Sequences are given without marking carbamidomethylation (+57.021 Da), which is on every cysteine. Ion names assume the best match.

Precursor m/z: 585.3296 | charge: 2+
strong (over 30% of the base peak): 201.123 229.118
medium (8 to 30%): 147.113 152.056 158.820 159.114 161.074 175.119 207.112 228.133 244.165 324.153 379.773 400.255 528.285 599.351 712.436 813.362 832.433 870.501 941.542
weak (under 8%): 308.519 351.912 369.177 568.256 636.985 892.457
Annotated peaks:
y1	147.11
y4	400.26
y6	599.35
y7	712.44
y9	870.50
y10	941.54
b2	229.12
b4-H2O	369.18
a2	201.12
Best match: DLASALAQGPVK - 99%
Modified residues: none; Formula: C51H88N14O17; Precursor mass error: -0.5 ppm; Share of listed intensity explained: 60%; Cleavages seen: 6 of 11; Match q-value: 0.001; Protein match: Poly [ADP-ribose] polymerase tankyrase (tank-1, Q9TXQ1); Position in protein: 301-312

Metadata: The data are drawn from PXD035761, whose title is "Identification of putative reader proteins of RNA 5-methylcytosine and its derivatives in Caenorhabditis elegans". Material from Caenorhabditis elegans was analysed. Conditions of this sample: material: whole worm lysate, RNA bait pulldown; time: gravid adult; medium: NGM plates with E. coli HB101. Cleavage enzyme: trypsin. Data were collected on Q Exactive. Fragments with a clear isotope pattern were recalculated as singly charged ions.